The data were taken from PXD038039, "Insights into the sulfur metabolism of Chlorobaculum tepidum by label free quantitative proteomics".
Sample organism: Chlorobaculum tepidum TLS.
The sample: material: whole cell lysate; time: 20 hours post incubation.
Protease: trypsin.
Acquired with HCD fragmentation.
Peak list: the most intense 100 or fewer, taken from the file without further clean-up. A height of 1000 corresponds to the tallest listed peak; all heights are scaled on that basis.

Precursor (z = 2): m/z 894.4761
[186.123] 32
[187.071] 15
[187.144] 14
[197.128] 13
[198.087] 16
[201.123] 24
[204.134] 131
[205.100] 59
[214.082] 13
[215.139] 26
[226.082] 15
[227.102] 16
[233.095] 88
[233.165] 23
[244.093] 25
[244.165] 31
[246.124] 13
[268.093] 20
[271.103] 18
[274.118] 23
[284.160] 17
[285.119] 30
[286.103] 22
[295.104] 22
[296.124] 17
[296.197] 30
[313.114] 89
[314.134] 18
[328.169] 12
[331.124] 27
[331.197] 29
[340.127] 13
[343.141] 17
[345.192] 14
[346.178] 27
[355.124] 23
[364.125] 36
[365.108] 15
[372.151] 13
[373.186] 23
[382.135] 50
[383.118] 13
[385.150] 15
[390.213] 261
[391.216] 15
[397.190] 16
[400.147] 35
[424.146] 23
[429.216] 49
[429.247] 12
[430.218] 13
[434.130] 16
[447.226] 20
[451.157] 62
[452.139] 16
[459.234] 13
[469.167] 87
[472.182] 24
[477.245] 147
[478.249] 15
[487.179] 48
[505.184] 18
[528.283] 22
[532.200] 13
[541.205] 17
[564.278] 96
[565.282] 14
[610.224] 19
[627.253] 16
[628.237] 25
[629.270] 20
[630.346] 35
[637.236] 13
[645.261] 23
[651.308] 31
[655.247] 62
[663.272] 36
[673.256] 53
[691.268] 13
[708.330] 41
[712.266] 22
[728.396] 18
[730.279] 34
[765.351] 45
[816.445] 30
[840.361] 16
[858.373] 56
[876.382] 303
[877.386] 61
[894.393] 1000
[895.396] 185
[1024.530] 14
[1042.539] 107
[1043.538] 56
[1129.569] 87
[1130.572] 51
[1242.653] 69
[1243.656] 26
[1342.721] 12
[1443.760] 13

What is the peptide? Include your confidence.
TMLTVLSPESVGLESPK
ID confidence: confident

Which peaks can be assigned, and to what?
205.100 is a2, 233.095 is b2, 244.165 is y2, 296.124 is internal-SPE-H2O, 314.134 is internal-SPE, 328.169 is b3-H2O, 331.197 is y3, 346.178 is b3, 429.216 is b4-H2O, 430.218 is b4-H2O isotope, 447.226 is b4, 528.283 is b5-H2O, 630.346 is y6, 728.396 is b7-H2O, 816.445 is y8, 1024.530 is y10-H2O, 1042.539 is y10, 1043.538 is y10 isotope, 1129.569 is y11, 1130.572 is y11 isotope, 1242.653 is y12, 1243.656 is y12 isotope

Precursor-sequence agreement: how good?
Referenced to the computed m/z of 894.4766, the error is -0.6 ppm.